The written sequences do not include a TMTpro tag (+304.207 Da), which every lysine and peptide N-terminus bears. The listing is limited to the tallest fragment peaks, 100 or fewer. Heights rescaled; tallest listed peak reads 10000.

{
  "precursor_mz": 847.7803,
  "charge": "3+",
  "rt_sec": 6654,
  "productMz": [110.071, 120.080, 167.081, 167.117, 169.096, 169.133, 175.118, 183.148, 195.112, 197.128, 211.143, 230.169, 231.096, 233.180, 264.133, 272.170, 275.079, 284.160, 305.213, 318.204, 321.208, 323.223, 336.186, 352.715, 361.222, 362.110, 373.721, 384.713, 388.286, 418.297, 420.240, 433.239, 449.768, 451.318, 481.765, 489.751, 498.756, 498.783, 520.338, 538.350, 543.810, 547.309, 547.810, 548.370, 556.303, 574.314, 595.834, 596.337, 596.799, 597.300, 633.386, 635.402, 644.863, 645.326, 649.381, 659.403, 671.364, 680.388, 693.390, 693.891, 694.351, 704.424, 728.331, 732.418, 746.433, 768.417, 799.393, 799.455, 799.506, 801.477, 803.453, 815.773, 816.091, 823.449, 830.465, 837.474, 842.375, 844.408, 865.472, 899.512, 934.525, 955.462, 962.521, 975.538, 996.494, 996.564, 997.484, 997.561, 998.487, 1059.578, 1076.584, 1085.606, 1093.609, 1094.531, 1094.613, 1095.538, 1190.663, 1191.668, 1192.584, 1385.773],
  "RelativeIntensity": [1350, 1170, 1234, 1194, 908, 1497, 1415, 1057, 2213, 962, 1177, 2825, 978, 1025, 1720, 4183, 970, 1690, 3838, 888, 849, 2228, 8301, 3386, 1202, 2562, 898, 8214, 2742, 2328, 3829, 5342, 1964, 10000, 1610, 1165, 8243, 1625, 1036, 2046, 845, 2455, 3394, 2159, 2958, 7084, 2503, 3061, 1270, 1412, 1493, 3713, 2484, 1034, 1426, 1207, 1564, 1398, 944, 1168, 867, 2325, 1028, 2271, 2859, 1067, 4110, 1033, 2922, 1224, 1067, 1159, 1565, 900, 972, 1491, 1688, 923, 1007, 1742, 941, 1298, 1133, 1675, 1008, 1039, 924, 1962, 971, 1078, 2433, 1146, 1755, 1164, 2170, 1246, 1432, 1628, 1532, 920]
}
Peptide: DPGPPPPPPPPPPPPPPGLS(+79.97)PR
Probability correct: 0.95
Mods: phosphorylation on S20
Molecular formula: C111[13C]7H179N26[15N]2O32P
Share of listed intensity explained: 27%
Backbone bonds with an ion: 11 of 21
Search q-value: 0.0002
Explained peaks: y_1 at 175.118; y_2 at 272.170; whole tag at 305.213; b_1 at 420.240; y_10-H3PO4 2+ at 498.783; y_11-H3PO4 2+ at 547.309; b_3-H2O at 556.303; b_3 at 574.314; y_12-H3PO4 2+ at 595.834; y_12-H3PO4 2+ 13C at 596.337; b_4 at 671.364; b_5 at 768.417; a_6 at 837.474; b_6 at 865.472; y_9-H3PO4 at 899.512; a_7 at 934.525; b_7 at 962.521; y_10-H3PO4 at 996.564; y_9 at 997.484; y_9 13C at 998.487; b_8 at 1059.578; y_11-H3PO4 at 1093.609; y_10 at 1094.531; y_11-H3PO4 13C at 1094.613; y_10 13C at 1095.538; y_12-H3PO4 at 1190.663; y_12-H3PO4 13C at 1191.668

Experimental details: Protein cleavage by trypsin. Fragmentation was done with HCD.